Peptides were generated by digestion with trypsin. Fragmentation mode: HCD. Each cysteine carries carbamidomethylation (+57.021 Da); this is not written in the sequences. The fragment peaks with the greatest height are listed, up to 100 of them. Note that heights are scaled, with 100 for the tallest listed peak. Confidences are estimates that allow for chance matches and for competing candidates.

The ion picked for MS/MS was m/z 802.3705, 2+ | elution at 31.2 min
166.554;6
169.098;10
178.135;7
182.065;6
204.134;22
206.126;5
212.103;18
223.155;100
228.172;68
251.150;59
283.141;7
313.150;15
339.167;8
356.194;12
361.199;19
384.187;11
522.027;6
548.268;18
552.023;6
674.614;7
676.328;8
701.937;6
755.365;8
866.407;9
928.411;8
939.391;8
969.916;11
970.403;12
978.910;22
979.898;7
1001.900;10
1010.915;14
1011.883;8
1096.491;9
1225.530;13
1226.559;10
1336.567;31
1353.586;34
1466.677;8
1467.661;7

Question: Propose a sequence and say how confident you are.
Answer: HIQETEW(kyn)QSQEGK
Assignment confidence: probable, 90%

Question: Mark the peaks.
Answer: 204.134 = y2; 223.155 = a2; 251.150 = b2; 361.199 = b3-H2O; 548.268 = y5; 676.328 = y6; 866.407 = y7; 928.411 = b7; 1096.491 = y9; 1225.530 = y10; 1336.567 = y11-NH3; 1353.586 = y11; 1466.677 = y12

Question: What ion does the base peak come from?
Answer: That's a2 at m/z 223.155, in other words the first 2 residues (HI), charge 1+, minus CO.